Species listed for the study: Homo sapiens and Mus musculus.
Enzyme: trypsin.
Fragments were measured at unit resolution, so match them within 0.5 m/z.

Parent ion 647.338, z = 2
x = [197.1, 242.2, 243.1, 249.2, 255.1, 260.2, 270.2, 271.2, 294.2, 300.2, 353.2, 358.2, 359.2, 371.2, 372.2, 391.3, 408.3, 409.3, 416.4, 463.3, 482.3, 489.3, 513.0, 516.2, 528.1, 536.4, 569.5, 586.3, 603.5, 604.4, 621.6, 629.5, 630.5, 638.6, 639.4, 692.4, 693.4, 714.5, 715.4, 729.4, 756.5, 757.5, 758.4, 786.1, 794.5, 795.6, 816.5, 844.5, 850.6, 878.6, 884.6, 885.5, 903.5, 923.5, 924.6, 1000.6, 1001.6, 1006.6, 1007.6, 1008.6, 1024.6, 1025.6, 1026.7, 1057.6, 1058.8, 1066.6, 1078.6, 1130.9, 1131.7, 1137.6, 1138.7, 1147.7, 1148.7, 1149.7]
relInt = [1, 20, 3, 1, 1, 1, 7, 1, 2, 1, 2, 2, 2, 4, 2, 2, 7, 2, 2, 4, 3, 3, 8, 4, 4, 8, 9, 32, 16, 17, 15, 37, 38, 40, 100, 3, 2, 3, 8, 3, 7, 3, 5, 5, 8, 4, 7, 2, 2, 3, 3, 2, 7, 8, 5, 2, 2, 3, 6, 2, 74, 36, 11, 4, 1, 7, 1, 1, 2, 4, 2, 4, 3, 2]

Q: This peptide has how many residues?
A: 10 residues in total.

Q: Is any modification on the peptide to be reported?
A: Yes, it has carbamidomethylation on the N-terminus.

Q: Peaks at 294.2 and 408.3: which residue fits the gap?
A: It works out to 114.1, which fits asparagine (N) (residue mass 114.0).

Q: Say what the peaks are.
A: 294.2 -> y2+ +FK, 408.3 -> y3+ +N, 536.4 -> y4+ +K, 794.5 -> y6+ +EE, 923.5 -> y7+ +E, 1024.6 -> y8+ +T, 513.0 -> y8++, 1137.6 -> y9+ +I, 569.5 -> y9++, 270.2 -> b2+ +[Carbamidomethyl]-VI, 371.2 -> b3+ +T, 629.5 -> b5+ +EE, 758.4 -> b6+ +E, 1000.6 -> b8+ +KN, 1147.7 -> b9+ +F, 1006.6 -> y8-H2O+, 1007.6 -> y8-NH3+, 482.3 -> b4-H2O+, 242.2 -> a2+, 638.6 -> precursor-H2O++, 409.3 -> y3+ iso1, 795.6 -> y6+ iso1, 924.6 -> y7+ iso1, 1001.6 -> b8+ iso1, 1008.6 -> y8-NH3+ iso1, 1025.6 -> y8+ iso1, 1138.7 -> y9+ iso1, 1148.7 -> b9+ iso1

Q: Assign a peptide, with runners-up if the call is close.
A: [Carbamidomethyl]-VITEEEKNFK (confidence 90%)

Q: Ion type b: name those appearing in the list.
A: b2, b3, b5, b6, b8 and b9.

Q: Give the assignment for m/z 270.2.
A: Peak at m/z 270.2, assigned b2+: the first 2 residues (VI), charge 1+.

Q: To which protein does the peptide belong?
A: Large ribosomal subunit protein eL13 (RPL13, P26373, Homo sapiens), residues 168 to 177 (other genes whose proteins hold it: 1).